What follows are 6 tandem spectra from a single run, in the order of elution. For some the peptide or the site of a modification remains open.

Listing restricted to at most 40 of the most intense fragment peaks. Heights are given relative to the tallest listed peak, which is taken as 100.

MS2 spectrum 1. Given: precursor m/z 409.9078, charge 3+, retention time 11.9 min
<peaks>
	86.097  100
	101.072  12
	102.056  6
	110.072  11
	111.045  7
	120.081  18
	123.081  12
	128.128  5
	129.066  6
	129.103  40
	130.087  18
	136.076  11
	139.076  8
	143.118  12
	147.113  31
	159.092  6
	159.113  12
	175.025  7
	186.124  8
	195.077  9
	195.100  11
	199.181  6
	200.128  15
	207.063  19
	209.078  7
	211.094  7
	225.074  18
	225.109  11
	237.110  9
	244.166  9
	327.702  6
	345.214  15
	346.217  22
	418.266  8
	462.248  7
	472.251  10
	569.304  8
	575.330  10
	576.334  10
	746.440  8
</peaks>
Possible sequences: {"SVREPLQTGIK": "99%"}
PTMs: none
Protein: ATP synthase subunit alpha (atpA, A0A0K2G725)
Residues: 141-151
Fragment matches:
<peaks>
	86.097  100 imm L/I
	101.072  12 imm Q
	102.056  6 imm E
	110.072  11 n/a
	111.045  7 n/a
	120.081  18 n/a
	123.081  12 n/a
	128.128  5 n/a
	129.066  6 n/a
	129.103  40 y1-H2O
	130.087  18 y1-NH3
	136.076  11 n/a
	139.076  8 n/a
	143.118  12 n/a
	147.113  31 y1
	159.092  6 n/a
	159.113  12 y3^2
	175.025  7 n/a
	186.124  8 n/a
	195.077  9 n/a
	195.100  11 n/a
	199.181  6 n/a
	200.128  15 n/a
	207.063  19 n/a
	209.078  7 n/a
	211.094  7 n/a
	225.074  18 n/a
	225.109  11 n/a
	237.110  9 n/a
	244.166  9 n/a
	327.702  6 n/a
	345.214  15 n/a
	346.217  22 n/a
	418.266  8 y4
	462.248  7 n/a
	472.251  10 b4
	569.304  8 b5
	575.330  10 n/a
	576.334  10 n/a
	746.440  8 n/a
</peaks>

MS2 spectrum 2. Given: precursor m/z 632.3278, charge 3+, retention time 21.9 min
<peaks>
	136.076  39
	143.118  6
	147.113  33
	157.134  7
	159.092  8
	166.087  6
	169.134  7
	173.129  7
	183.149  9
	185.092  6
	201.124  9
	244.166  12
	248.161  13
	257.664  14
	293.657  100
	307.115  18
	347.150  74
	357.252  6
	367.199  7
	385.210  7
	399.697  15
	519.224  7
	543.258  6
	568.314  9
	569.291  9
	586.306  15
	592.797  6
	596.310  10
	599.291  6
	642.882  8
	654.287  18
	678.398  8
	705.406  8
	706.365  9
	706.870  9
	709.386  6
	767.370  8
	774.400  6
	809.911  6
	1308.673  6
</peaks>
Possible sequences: {"SRRADPDSWIIGGYATK with an M+2 precursor": "90%"}
PTMs: none
Protein: Uncharacterized protein (NITMOv2_1415, A0A0K2GB78)
Residues: 60-76
Fragment matches:
<peaks>
	136.076  39 imm Y
	143.118  6 n/a
	147.113  33 y1
	157.134  7 n/a
	159.092  8 imm W
	166.087  6 n/a
	169.134  7 n/a
	173.129  7 n/a
	183.149  9 n/a
	185.092  6 n/a
	201.124  9 n/a
	244.166  12 n/a
	248.161  13 y2
	257.664  14 n/a
	293.657  100 b5^2
	307.115  18 n/a
	347.150  74 n/a
	357.252  6 n/a
	367.199  7 n/a
	385.210  7 n/a
	399.697  15 b7^2
	519.224  7 n/a
	543.258  6 n/a
	568.314  9 n/a
	569.291  9 n/a
	586.306  15 b5
	592.797  6 b10^2
	596.310  10 y6
	599.291  6 n/a
	642.882  8 n/a
	654.287  18 n/a
	678.398  8 n/a
	705.406  8 n/a
	706.365  9 b13^2
	706.870  9 b13^2 13C
	709.386  6 y7
	767.370  8 n/a
	774.400  6 n/a
	809.911  6 n/a
	1308.673  6 n/a
</peaks>

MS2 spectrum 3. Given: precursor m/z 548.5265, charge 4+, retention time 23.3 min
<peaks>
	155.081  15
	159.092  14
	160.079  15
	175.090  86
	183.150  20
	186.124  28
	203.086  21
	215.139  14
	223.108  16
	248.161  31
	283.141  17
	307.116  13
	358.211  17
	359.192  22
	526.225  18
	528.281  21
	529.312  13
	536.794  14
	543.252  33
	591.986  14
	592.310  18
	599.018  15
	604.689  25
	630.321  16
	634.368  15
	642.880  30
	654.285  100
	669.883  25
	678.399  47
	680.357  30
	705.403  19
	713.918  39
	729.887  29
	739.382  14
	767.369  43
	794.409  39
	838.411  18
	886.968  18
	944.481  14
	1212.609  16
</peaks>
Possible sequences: {"AMTN[Deamidated]GKEVGLRLEWNDQTK": "90%"}
PTMs: deamidation on N4
Protein: Putative Nitrite oxidoreductase, membrane subunit (NITMOv2_3624, A0A0K2GGE5)
Residues: 91-109
Fragment matches:
<peaks>
	155.081  15 n/a
	159.092  14 imm W
	160.079  15 n/a
	175.090  86 a2
	183.150  20 n/a
	186.124  28 n/a
	203.086  21 b2
	215.139  14 n/a
	223.108  16 n/a
	248.161  31 y2
	283.141  17 n/a
	307.116  13 n/a
	358.211  17 y3-H2O
	359.192  22 y3-NH3
	526.225  18 n/a
	528.281  21 n/a
	529.312  13 n/a
	536.794  14 n/a
	543.252  33 internal LEWN
	591.986  14 n/a
	592.310  18 n/a
	599.018  15 n/a
	604.689  25 n/a
	630.321  16 n/a
	634.368  15 n/a
	642.880  30 n/a
	654.285  100 n/a
	669.883  25 n/a
	678.399  47 n/a
	680.357  30 y11^2
	705.403  19 n/a
	713.918  39 n/a
	729.887  29 y12^2
	739.382  14 n/a
	767.369  43 n/a
	794.409  39 y13^2
	838.411  18 n/a
	886.968  18 y15^2
	944.481  14 y16^2
	1212.609  16 n/a
</peaks>

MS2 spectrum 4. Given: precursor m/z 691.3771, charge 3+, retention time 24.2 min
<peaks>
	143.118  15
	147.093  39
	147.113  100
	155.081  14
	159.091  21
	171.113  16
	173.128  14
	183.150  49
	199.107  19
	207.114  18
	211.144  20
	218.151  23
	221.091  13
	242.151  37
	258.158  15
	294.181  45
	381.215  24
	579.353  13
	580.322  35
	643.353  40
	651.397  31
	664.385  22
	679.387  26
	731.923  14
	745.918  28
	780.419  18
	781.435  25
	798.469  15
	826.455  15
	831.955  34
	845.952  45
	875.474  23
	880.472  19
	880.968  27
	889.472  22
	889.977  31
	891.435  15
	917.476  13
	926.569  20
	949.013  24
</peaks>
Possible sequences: {"LQIGRRSQVAAFYAESFK with an M+1 precursor": "90%"}
PTMs: none
Protein: Transcriptional regulatory protein DevR (DosR) (devR, A0A0K2G7M3)
Residues: 201-218
Fragment matches:
<peaks>
	143.118  15 n/a
	147.093  39 n/a
	147.113  100 y1
	155.081  14 n/a
	159.091  21 n/a
	171.113  16 n/a
	173.128  14 n/a
	183.150  49 n/a
	199.107  19 n/a
	207.114  18 n/a
	211.144  20 n/a
	218.151  23 n/a
	221.091  13 n/a
	242.151  37 b2
	258.158  15 n/a
	294.181  45 y2
	381.215  24 y3
	579.353  13 n/a
	580.322  35 n/a
	643.353  40 n/a
	651.397  31 n/a
	664.385  22 b12^2
	679.387  26 n/a
	731.923  14 n/a
	745.918  28 b13^2
	780.419  18 n/a
	781.435  25 b14^2
	798.469  15 n/a
	826.455  15 n/a
	831.955  34 n/a
	845.952  45 b15^2
	875.474  23 n/a
	880.472  19 b16-H2O^2
	880.968  27 b16-NH3^2
	889.472  22 b16^2
	889.977  31 b16^2 13C
	891.435  15 y7
	917.476  13 n/a
	926.569  20 n/a
	949.013  24 n/a
</peaks>

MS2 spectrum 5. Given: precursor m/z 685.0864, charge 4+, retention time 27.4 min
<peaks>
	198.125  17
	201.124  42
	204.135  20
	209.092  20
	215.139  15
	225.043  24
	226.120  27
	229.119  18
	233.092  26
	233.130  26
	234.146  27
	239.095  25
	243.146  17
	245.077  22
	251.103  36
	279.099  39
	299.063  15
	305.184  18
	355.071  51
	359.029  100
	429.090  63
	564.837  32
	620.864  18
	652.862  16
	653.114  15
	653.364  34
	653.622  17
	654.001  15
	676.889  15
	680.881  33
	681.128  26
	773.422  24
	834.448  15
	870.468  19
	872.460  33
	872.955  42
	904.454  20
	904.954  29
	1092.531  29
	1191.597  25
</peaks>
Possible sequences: {"YDEVASIHGMDITIVTTARTNDEGK with an M+1 precursor": "60%"}
Fragment matches:
<peaks>
	198.125  17 n/a
	201.124  42 n/a
	204.135  20 y2
	209.092  20 n/a
	215.139  15 n/a
	225.043  24 n/a
	226.120  27 n/a
	229.119  18 n/a
	233.092  26 n/a
	233.130  26 n/a
	234.146  27 n/a
	239.095  25 n/a
	243.146  17 n/a
	245.077  22 n/a
	251.103  36 a2
	279.099  39 b2
	299.063  15 n/a
	305.184  18 n/a
	355.071  51 n/a
	359.029  100 n/a
	429.090  63 n/a
	564.837  32 n/a
	620.864  18 n/a
	652.862  16 n/a
	653.114  15 n/a
	653.364  34 n/a
	653.622  17 n/a
	654.001  15 n/a
	676.889  15 n/a
	680.881  33 n/a
	681.128  26 n/a
	773.422  24 n/a
	834.448  15 n/a
	870.468  19 n/a
	872.460  33 n/a
	872.955  42 n/a
	904.454  20 n/a
	904.954  29 n/a
	1092.531  29 y10
	1191.597  25 y11
</peaks>

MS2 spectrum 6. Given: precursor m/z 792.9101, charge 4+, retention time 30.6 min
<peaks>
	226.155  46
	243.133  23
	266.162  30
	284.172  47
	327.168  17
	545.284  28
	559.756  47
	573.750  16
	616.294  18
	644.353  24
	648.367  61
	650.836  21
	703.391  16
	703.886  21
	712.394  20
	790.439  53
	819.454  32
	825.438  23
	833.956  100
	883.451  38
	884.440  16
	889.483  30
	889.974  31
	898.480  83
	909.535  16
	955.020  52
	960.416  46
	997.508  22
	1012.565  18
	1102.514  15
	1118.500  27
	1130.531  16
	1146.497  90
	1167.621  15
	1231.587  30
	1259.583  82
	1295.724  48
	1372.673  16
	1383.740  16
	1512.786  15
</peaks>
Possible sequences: {"ASSWQDREWIIESGVQPGERVIVGGFHK with an M+1 precursor": "90%"}
PTMs: none
Protein: RND efflux system, membrane fusion protein (NITMOv2_0024, A0A0K2G6A9)
Residues: 343-370
Fragment matches:
<peaks>
	226.155  46 n/a
	243.133  23 internal IE
	266.162  30 y2-H2O
	284.172  47 y2
	327.168  17 n/a
	545.284  28 y5
	559.756  47 n/a
	573.750  16 b9^2
	616.294  18 n/a
	644.353  24 y6
	648.367  61 y12^2
	650.836  21 n/a
	703.391  16 y13-H2O^2
	703.886  21 y13-NH3^2
	712.394  20 y13^2
	790.439  53 y15^2
	819.454  32 n/a
	825.438  23 y16-NH3^2
	833.956  100 y16^2
	883.451  38 n/a
	884.440  16 n/a
	889.483  30 n/a
	889.974  31 n/a
	898.480  83 y17^2
	909.535  16 n/a
	955.020  52 y18^2
	960.416  46 b8
	997.508  22 n/a
	1012.565  18 n/a
	1102.514  15 n/a
	1118.500  27 a9
	1130.531  16 n/a
	1146.497  90 b9
	1167.621  15 n/a
	1231.587  30 a10
	1259.583  82 b10
	1295.724  48 y12
	1372.673  16 b11
	1383.740  16 n/a
	1512.786  15 n/a
</peaks>

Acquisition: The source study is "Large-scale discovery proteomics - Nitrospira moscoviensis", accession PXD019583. The biological source of the sample is Nitrospira moscoviensis. Sample conditions: strain: M-1; genome: NZ_CP011801.1; material: cells; medium: NOB mineral salts medium with nitrite; setting: membrane bioreactor, steady state; extract: membrane protein fraction (DDM solubilised). The sample was digested using trypsin. These spectra were measured on Q Exactive.